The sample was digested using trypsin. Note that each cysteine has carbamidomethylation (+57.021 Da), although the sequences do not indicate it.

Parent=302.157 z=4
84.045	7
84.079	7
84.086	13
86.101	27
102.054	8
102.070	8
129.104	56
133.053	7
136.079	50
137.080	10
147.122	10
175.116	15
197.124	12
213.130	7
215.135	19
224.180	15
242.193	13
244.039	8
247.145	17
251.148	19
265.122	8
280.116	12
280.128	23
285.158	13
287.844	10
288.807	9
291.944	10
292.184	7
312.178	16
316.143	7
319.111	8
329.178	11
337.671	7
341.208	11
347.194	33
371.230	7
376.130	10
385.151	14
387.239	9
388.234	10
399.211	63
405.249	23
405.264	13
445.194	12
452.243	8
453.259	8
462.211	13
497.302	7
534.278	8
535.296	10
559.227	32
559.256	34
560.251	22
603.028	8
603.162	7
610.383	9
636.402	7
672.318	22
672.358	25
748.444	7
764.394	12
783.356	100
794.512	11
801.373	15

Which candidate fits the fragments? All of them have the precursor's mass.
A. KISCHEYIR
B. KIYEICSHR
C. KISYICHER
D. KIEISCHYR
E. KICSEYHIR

Which one? B, KIYEICSHR. Matched b and y ions per candidate: 1 for A, 7 for B, 1 for C, 2 for D and 1 for E.

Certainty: confident, 99%
Fragment matches:
  84.05 imm. E-H2O
  102.05 imm. E
  175.12 y1
  224.18 b2-H2O
  280.13 y4++
  312.18 y2
  387.24 b3-H2O
  399.21 y3
  405.25 b3
  672.32 y5
  783.36 y6-H2O
  801.37 y6